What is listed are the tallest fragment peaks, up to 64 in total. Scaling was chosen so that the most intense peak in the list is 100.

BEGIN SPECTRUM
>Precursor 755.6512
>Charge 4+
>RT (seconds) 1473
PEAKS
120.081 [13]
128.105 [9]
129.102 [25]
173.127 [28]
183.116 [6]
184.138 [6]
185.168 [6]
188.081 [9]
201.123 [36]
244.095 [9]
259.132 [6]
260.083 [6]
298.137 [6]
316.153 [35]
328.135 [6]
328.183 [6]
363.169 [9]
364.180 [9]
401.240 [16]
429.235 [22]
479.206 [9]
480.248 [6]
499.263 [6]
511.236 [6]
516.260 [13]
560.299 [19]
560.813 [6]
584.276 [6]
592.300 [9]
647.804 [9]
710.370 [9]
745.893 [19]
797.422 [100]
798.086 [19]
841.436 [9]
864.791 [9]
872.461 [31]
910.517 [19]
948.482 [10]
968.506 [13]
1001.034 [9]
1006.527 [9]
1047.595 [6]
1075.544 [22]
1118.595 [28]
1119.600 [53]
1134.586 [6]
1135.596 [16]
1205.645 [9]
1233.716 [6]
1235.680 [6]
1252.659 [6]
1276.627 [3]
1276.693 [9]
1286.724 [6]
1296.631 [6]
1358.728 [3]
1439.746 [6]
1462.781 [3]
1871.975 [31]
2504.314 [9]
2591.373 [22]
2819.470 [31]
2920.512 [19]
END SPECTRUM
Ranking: {"VTDLSLYDLKGAPGVAADVSHIPTHSTVR": 0.90}
Modifications: none
Molecular formula: C133H215N37O43
Calculated mass: 3018.5774 Da
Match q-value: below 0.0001
Observed mass: 3018.576 Da
Ions assigned: y7 = 797.422; y8 = 910.517; y10 = 1134.586; y13++ = 710.370; y14++ = 745.893; y17++ = 872.461; y19 = 1871.975; y24 = 2504.314; y24++ = 1252.659; y25 = 2591.373; y27 = 2819.470; y28 = 2920.512; b2 = 201.123; b3 = 316.153; b4 = 429.235; b5 = 516.260; b11 = 1205.645; b12 = 1276.693; b2-H2O = 183.116; b3-H2O = 298.137; a2 = 173.127; a4 = 401.240

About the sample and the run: Sample details: organism: Schwanniomyces etchellsii; strain: CECT 11406; material: yeast cells. The digest was prepared with trypsin. What were the spectra measured on? TripleTOF 6600+.